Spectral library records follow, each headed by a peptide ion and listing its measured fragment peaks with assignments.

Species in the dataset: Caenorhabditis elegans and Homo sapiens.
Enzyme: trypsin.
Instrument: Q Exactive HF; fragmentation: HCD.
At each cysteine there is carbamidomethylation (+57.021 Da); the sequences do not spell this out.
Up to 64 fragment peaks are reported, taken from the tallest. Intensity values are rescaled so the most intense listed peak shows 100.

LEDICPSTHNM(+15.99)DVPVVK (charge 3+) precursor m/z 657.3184
MZ=136.076|INT=11
MZ=138.055|INT=27
MZ=147.113|INT=46 [y_1]
MZ=157.098|INT=7
MZ=169.134|INT=21 [internal-VP-CO]
MZ=175.119|INT=14
MZ=197.129|INT=32 [internal-VP]
MZ=199.107|INT=12
MZ=201.124|INT=33 [internal-DI-CO]
MZ=202.053|INT=11
MZ=202.082|INT=6
MZ=214.156|INT=7
MZ=215.139|INT=100 [a_2]
MZ=218.150|INT=18
MZ=219.080|INT=8
MZ=227.103|INT=16
MZ=228.171|INT=7 [y_2-H2O]
MZ=229.118|INT=9 [internal-DI]
MZ=242.150|INT=8
MZ=243.134|INT=58 [b_2]
MZ=244.165|INT=8
MZ=245.077|INT=15 [internal-ED]
MZ=246.181|INT=41 [y_2]
MZ=253.094|INT=11
MZ=265.155|INT=8
MZ=274.122|INT=7 [internal-IC]
MZ=296.196|INT=13 [internal-VPV]
MZ=358.161|INT=73 [b_3]
MZ=389.149|INT=11 [internal-DIC]
MZ=442.302|INT=55 [y_4]
MZ=443.249|INT=10
MZ=443.312|INT=7
MZ=480.168|INT=6
MZ=483.294|INT=8
MZ=498.216|INT=7
MZ=527.773|INT=7 [y_9 2+]
MZ=541.372|INT=23 [y_5]
MZ=571.274|INT=9
MZ=638.341|INT=18 [y_12-CH4SO 2+]
MZ=639.288|INT=6
MZ=641.307|INT=8
MZ=651.326|INT=9
MZ=670.339|INT=37 [y_12 2+]
MZ=686.338|INT=25
MZ=718.355|INT=13 [y_13-CH4SO 2+]
MZ=719.349|INT=10
MZ=750.356|INT=19 [y_13 2+]
MZ=799.286|INT=8
MZ=832.413|INT=9 [y_15-CH4SO 2+]
MZ=834.381|INT=8
MZ=864.415|INT=7 [y_15 2+]
MZ=898.375|INT=16
MZ=915.444|INT=9
MZ=917.473|INT=9 [y_8]
MZ=990.533|INT=7 [y_9-CH4SO]
MZ=1047.512|INT=7
MZ=1058.399|INT=9
MZ=1061.495|INT=9
MZ=1141.536|INT=12
MZ=1176.526|INT=11
MZ=1194.571|INT=6
MZ=1275.670|INT=11 [y_12-CH4SO]
MZ=1286.510|INT=8
MZ=1339.676|INT=13 [y_12]
Probability correct: 99%